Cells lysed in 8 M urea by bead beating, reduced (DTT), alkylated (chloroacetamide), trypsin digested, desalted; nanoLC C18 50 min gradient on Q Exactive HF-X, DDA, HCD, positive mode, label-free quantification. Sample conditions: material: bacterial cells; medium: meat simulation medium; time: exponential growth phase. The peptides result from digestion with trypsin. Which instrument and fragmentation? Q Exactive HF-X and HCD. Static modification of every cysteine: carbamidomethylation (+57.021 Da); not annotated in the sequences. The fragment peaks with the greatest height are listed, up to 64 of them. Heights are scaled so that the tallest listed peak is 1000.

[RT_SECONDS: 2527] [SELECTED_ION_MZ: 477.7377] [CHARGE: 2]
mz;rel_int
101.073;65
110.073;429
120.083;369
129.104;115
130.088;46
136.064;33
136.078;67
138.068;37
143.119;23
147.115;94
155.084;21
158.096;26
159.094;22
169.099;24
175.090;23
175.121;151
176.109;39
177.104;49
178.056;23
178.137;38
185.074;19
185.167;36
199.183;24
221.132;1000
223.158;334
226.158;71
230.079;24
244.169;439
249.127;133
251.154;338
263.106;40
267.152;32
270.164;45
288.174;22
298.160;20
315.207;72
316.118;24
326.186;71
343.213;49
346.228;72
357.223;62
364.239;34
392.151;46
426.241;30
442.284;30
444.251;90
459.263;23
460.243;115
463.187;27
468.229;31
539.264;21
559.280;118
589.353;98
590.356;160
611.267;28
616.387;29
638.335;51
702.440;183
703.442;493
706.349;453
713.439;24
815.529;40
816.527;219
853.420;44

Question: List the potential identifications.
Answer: TFFDEAPK
Estimated probability: 99%
Also possible: nothing close

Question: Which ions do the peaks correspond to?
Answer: F immonium 120.083 | y1-H2O 129.104 | y1-NH3 130.088 | y1 147.115 | internal-AP 169.099 | a2 221.132 | y2-H2O 226.158 | y2 244.169 | b2 249.127 | internal-FD 263.106 | y3 315.207 | internal-DEA 316.118 | internal-FDE 392.151 | y4-H2O 426.241 | y4 444.251 | internal-FDEA 463.187 | y5 559.280 | y6 706.349 | y7 853.420
Looks chimeric with: HLIFVPAR (2+, m/z 476.80): y1 175.121 | b2 251.154 | y3 343.213 | b3 364.239 | y4 442.284 | y5 589.353 | y6 702.440 | y7 815.529